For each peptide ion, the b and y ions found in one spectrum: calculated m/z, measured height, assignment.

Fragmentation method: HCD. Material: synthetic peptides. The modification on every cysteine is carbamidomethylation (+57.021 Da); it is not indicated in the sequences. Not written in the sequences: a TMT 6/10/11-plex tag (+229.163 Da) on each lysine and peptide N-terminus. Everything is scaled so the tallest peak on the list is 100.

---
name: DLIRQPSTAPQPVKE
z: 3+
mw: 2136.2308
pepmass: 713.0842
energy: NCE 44
mass_to_charge: [148.060,253.163,345.197,364.237,428.266,458.281,476.793,505.318,520.309,570.832,571.365,604.387,606.351,654.877,701.440,718.907,727.466,829.498,840.486,855.525,926.551,1039.610,1140.657,1185.668,1211.695,1436.806]
intensity: [2,12,98,34,10,100,6,81,10,27,69,21,28,10,95,18,31,2,6,4,11,3,5,3,6,3]
ann: ["y1","y2 2+","b1","b4 2+","b5 2+","b2","b6 2+","y2","b7 2+","b8 2+","b3","y3","b9 2+","b10 2+","y4","b11 2+","b4","y5","y13 2+","b5","y6","b7","b8","y9","b9","b11"]

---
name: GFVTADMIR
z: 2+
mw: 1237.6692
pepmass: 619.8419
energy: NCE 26
mass_to_charge: [175.119,419.243,820.440,951.481,1064.565]
intensity: [33,83,100,33,17]
ann: ["y1","y3","b6","b7","b8"]

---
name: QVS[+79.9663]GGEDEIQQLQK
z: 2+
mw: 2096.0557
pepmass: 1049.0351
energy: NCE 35
mass_to_charge: [358.229,376.276,457.297,504.334,617.418,745.477,873.536,1115.662,1230.689]
intensity: [96,100,35,48,32,23,22,12,5]
ann: ["b1","y1","b2","y2","y3","y4","y5","y7","y8"]

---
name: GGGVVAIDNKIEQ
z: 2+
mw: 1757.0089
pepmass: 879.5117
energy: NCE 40
mass_to_charge: [147.076,287.192,344.213,401.235,500.303,599.371,670.409,685.414,741.956,746.461,783.493,806.477,860.504,898.520,975.531,1012.562,1088.615,1159.652,1258.720,1471.832]
intensity: [4,17,12,55,100,75,70,30,7,8,20,7,21,40,9,11,5,7,3,1]
ann: ["y1","b1","b2","b3","b4","b5","b6","b10 2+","b11 2+","y4","b7","b12 2+","y5","b8","y6","b9","y7","y8","y9","y12"]

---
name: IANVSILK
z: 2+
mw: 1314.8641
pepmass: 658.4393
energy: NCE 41
mass_to_charge: [343.254,376.276,414.291,489.360,528.334,602.444,627.403,689.476,714.435,788.544,827.519,902.587,940.603,973.624]
intensity: [91,93,65,72,100,30,49,63,80,21,34,22,16,43]
ann: ["b1","y1","b2","y2","b3","y3","b4","y4","b5","y5","b6","y6","b7","y7"]

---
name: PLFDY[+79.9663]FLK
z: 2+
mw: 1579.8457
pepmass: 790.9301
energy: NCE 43
mass_to_charge: [327.223,376.276,440.307,489.360,587.375,636.428,702.402,879.458,945.432,994.485,1092.500,1141.553,1205.584,1254.637]
intensity: [10,100,67,35,23,21,76,18,14,8,9,8,5,2]
ann: ["b1","y1","b2","y2","b3","y3","b4","y4","b5","y5","b6","y6","b7","y7"]

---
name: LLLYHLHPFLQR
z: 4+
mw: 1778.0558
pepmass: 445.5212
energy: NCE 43
mass_to_charge: [175.119,303.178,330.695,343.254,416.262,435.276,456.338,563.330,569.422,660.383,732.486,797.442,869.545,910.526,982.629]
intensity: [35,13,3,100,38,6,94,56,65,48,48,16,10,6,3]
ann: ["y1","y2","y5 2+","b1","y3","b5 2+","b2","y4","b3","y5","b4","y6","b5","y7","b6"]

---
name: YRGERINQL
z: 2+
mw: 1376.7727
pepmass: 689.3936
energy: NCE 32
mass_to_charge: [260.160,393.234,446.254,493.281,502.796,549.335,559.817,623.846,643.389,735.399,829.453]
intensity: [6,17,56,6,22,33,61,100,67,50,50]
ann: ["y2","b1","b5 2+","y8 2+","b6 2+","b2","b7 2+","b8 2+","y5","b4","y7"]

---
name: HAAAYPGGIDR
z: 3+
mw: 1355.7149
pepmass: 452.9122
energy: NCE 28
mass_to_charge: [175.119,219.637,255.155,290.146,290.674,307.666,367.229,372.206,389.198,438.266,460.251,509.303,517.273,580.340,614.326,743.404,777.389,848.426]
intensity: [11,8,35,1,39,100,9,3,5,10,8,20,37,79,93,23,3,2]
ann: ["y1","b2 2+","b3 2+","y2","b4 2+","y6 2+","b1","b5 2+","y7 2+","b2","y4","b3","y5","b4","y6","b5","y7","y8"]

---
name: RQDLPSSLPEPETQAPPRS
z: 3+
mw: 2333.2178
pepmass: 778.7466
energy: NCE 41
mass_to_charge: [193.639,315.182,359.204,371.724,386.271,420.250,456.257,463.766,491.751,507.283,514.330,527.294,563.825,629.357,655.352,676.872,742.441,756.400,789.920,839.494,885.442,926.526,982.495,1013.558,1111.538,1126.642,1208.591,1352.737,1408.707,1592.792,1705.875]
intensity: [1,90,5,15,9,15,44,24,12,51,3,26,17,50,14,11,17,38,2,1,15,7,100,28,11,14,63,6,1,1,1]
ann: ["b1 2+","b3 2+","y3","b4 2+","b1","b5 2+","y4","b6 2+","y9 2+","b7 2+","b2","y5","b8 2+","b3","y6","b10 2+","b4","y7","b12 2+","b5","y8","b6","y9","b7","y10","b8","y11","b10","y13","y15","y16"]

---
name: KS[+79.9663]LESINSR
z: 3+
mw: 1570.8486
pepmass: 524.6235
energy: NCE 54
mass_to_charge: [175.119,262.151,294.218,376.194,377.717,489.278,576.310,587.428,705.353,818.437]
intensity: [100,12,13,9,3,6,21,4,4,3]
ann: ["y1","y2","b1 2+","y3","b2 2+","y4","y5","b1","y6","y7"]

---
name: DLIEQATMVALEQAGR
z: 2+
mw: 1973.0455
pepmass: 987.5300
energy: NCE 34
mass_to_charge: [175.119,345.197,431.236,458.281,560.279,571.365,673.363,700.408,744.400,828.466,843.468,899.504,974.509,1000.551,1075.556,1131.592,1146.594,1230.660,1274.652,1301.697,1403.695,1516.779,1629.863]
intensity: [43,100,31,94,12,80,20,75,35,49,22,37,29,31,41,18,59,39,51,20,67,18,22]
ann: ["y1","b1","y4","b2","y5","b3","y6","b4","y7","b5","y8","b6","y9","b7","y10","b8","y11","b9","y12","b10","y13","y14","y15"]

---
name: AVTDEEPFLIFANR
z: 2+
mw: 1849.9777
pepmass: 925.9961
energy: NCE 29
mass_to_charge: [175.119,289.162,301.207,360.199,400.276,501.323,507.267,616.350,620.352,733.436,745.393,874.436,880.504,977.557,1106.599,1118.557,1231.641,1235.642,1344.725,1350.669,1451.717,1491.793,1550.785,1562.830,1676.873]
intensity: [22,3,47,10,54,17,26,100,9,4,28,70,3,73,22,14,26,72,25,15,43,10,33,5,13]
ann: ["y1","y2","b1","y3","b2","b3","y4","b4","y5","y6","b5","b6","y7","y8","y9","b8","b9","y10","b10","y11","y12","b11","y13","b12","b13"]